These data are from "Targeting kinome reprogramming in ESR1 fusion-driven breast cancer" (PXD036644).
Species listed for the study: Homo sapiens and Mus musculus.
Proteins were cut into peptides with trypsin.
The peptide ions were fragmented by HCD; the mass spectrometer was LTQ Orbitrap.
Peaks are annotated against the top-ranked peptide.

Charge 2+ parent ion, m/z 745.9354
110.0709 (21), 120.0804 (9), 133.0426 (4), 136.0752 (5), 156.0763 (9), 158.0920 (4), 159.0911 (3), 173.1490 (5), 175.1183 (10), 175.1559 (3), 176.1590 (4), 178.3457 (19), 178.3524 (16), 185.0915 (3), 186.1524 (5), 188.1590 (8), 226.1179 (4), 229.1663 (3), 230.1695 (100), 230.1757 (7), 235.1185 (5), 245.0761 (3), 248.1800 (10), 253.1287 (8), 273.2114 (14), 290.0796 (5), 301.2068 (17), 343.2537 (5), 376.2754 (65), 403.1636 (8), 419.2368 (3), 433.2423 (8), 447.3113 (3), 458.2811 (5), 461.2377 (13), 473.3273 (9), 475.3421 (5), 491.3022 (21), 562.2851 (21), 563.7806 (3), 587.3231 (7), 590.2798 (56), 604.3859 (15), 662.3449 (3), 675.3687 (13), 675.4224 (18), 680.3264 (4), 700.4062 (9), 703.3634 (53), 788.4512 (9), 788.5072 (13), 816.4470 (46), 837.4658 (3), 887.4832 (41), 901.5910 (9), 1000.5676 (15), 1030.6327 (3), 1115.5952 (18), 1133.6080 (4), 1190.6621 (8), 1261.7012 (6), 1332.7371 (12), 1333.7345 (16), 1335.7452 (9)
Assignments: 376.28 y1 +K(tmt), 491.30 y2 +D, 604.39 y3 +I, 675.42 y4 +A, 788.51 y5 +L, 901.59 y6 +L, 1030.63 y7 +E, 1190.66 y8 +C(cam), 301.21 b1 +(tmt)-A, 461.24 b2 +C(cam), 590.28 b3 +E, 703.36 b4 +L, 816.45 b5 +L, 887.48 b6 +A, 1000.57 b7 +I, 1115.60 b8 +D, 587.32 y8-NH3^2, 273.21 a1, 433.24 a2, 562.29 a3, 675.37 a4, 788.45 a5, 290.08 C(cam)E internal, 403.16 C(cam)EL internal, 133.04 imm C(cam), 230.17 intact tag
Sequences that fit: {"(tmt)-AC(cam)ELLAIDK(tmt)": 0.99}
Mods: a TMT 6/10/11-plex tag on the N-terminus, carbamidomethylation on C2 and a TMT 6/10/11-plex tag on K9 | Elemental formula: C60[13C]8H117N13[15N]2O19S | Calculated mass: 1489.8580 Da | Precursor error: -1.2 ppm | Share of listed intensity explained: 70% | From protein: DNA fragmentation factor subunit alpha (Dffa, O54786) | Taxon: Mus musculus | Measured neutral mass: 1489.856 Da